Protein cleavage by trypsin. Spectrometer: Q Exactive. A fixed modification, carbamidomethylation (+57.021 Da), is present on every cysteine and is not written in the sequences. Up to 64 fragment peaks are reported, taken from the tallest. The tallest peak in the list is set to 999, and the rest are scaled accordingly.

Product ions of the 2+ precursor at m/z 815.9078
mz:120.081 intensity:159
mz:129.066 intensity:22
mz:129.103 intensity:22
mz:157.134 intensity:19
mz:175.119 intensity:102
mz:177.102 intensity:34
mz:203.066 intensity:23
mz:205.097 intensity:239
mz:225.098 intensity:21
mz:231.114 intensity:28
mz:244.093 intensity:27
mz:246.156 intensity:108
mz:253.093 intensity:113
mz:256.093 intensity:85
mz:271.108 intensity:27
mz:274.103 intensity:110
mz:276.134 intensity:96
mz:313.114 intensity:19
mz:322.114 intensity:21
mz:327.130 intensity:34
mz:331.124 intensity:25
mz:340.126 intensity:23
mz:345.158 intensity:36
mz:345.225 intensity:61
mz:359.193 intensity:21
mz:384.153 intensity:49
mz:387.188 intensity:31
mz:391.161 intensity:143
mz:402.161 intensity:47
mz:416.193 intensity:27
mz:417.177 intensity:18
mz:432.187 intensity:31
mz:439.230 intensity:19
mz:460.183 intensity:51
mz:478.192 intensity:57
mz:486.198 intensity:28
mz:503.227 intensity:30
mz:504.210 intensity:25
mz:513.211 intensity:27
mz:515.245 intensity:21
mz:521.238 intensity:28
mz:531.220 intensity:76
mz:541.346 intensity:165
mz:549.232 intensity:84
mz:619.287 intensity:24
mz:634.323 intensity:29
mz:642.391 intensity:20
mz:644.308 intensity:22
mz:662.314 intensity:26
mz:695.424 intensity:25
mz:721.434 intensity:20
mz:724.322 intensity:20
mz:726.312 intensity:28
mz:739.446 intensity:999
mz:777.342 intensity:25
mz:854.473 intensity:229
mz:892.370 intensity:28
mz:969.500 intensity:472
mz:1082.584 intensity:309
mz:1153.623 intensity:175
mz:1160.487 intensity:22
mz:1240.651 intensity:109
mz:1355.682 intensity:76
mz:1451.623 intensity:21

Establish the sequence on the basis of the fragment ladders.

The precursor at m/z 815.9078 with charge 2+ has a neutral mass of 1629.801 Da.

From the C-terminus, the y series, with water plus one proton (19.018) as its origin:
y1 175.119: +156.101 = R
y2 246.156: +71.037 = A
y3 345.225: +99.069 = V
y5 541.346: +196.121 = a mass that would fit P + V
y6 642.391: +101.045 = T
y7 739.446: +97.055 = P
y8 854.473: +115.027 = D
y9 969.500: +115.027 = D
y10 1082.584: +113.084 = L/I
y11 1153.623: +71.039 = A
y12 1240.651: +87.028 = S
y13 1355.682: +115.031 = possibly D
The whole peptide (MH+) lies 275.13 above the last y ion, matching a mass that would fit F + Q, or K + M(+15.99)

b series read N-terminus first; origin at a proton (1.007):
b2 205.097: +204.090 = a mass that would fit F + G
b3 276.134: +71.037 = A
b4 391.161: +115.027 = possibly D
b5 478.192: +87.031 = S
b6 549.232: +71.040 = A
b7 662.314: +113.082 = L/I
b8 777.342: +115.028 = D
b9 892.370: +115.028 = D

Result: [204.090]A[115.027]SALDDPT[196.121]VAR, incomplete where a mass is shown. I and L are not distinguished.

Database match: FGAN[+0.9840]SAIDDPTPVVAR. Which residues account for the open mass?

FG weighs 204.090, for the gap of 204.090.
N[+0.9840] weighs 115.027, for the gap of 115.027.
PV weighs 196.121, for the gap of 196.121.
Its calculated mass is 1629.800 Da, and the precursor gives 1629.801.

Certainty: confident
Fragment assignments: 739.446: y_7+ | 969.500: y_9+ | 1082.584: y_10+ | 205.097: b_2+ | 854.473: y_8+ | 1153.623: y_11+ | 541.346: y_5+ | 120.081: imm F | 391.161: b_4+ | 274.103: int. AN[+0.9840]S | 1240.651: y_12+ | 246.156: y_2+ | 175.119: y_1+ | 276.134: b_3+ | 256.093: int. AN[+0.9840]S-H2O | 549.232: b_6+ | 1355.682: y_13+ | 531.220: b_6-H2O+ | 345.225: y_3+ | 478.192: b_5+ | 460.183: b_5-H2O+ | 177.102: a_2+ | 387.188: int. N[+0.9840]SAI | 634.323: a_7+ | 892.370: b_9+ | 521.238: a_6+ | 244.093: int. GAN[+0.9840] | 662.314: b_7+ | 331.124: int. GAN[+0.9840]S | 777.342: b_8+ | 203.066: int. N[+0.9840]S | 644.308: b_7-H2O+ | 129.066: int. GA | 721.434: y_7-H2O+ | 642.391: y_6+